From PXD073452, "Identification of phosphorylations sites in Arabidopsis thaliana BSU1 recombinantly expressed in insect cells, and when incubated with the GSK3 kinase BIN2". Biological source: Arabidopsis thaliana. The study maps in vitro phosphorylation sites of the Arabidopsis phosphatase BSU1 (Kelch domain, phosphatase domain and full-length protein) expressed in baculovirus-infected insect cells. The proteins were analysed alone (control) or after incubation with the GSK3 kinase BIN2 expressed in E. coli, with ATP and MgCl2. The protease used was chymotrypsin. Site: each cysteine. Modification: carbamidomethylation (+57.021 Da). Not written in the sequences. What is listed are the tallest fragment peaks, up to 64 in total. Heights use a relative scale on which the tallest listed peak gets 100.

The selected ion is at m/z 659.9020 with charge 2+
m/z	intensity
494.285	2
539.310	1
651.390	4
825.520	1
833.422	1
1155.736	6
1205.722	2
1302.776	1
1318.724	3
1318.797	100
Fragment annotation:
y_3+ +RRY: 494.285
y_8++: 539.310
y_9+ +K: 1205.722
b_7+: 825.520
y_6-NH3+: 833.422
precursor-NH3++: 651.390
precursor+: 1318.797
Possible sequences:
#1 IKKVLQDRRY (confidence 90%)
PTMs: none
Formula: C59H103N19O15
Calculated mass: 1317.7881 Da
Intensity explained: 92%
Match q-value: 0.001
Precursor neutral mass: 1317.789 Da
Residues the ladder does not order: K3-D7, R8-Y10